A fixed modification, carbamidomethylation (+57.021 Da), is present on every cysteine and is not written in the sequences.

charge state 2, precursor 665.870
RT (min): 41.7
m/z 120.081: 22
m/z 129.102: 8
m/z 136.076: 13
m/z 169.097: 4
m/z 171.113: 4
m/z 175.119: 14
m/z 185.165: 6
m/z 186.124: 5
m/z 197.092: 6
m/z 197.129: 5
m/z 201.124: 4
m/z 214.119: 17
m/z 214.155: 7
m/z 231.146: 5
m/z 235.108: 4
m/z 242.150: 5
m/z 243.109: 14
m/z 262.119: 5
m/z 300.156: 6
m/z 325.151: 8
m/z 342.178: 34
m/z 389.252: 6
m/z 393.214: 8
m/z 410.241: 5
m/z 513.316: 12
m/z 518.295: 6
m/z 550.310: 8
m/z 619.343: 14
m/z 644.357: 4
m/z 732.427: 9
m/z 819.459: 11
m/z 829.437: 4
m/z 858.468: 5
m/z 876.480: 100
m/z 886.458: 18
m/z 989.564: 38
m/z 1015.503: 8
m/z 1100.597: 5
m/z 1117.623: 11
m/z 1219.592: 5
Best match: VNQIGSLTETLR - 0.99
Mods: none
Chemical formula: C56H99N17O20
Cleavages seen: 9 of 11
Observed mass: 1329.725 Da
What each peak is:
  171.113 int. IG
  175.119 y1
  186.124 a2
  197.092 b2-NH3
  201.124 int. SL
  214.119 b2
  214.155 int. QI-CO
  242.150 int. QI
  243.109 int. NQ
  325.151 b3-NH3
  342.178 b3
  389.252 y3
  518.295 y4
  550.310 y10-H2O++
  619.343 y5
  732.427 y6
  819.459 y7
  858.468 y8-H2O
  876.480 y8
  989.564 y9
  1100.597 y10-NH3
  1117.623 y10

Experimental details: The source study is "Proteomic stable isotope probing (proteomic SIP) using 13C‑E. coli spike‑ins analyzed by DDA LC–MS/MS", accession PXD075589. Conditions of this sample: organism: mouse gut microbiome with Escherichia coli spike-in; material: feces peptides spiked with E. coli peptides; treatment: 13C-labeled E. coli peptide spike-in; dose: 2 atom% 13C. Digested with trypsin. MS2 spectra: HCD, acquired on Orbitrap Fusion.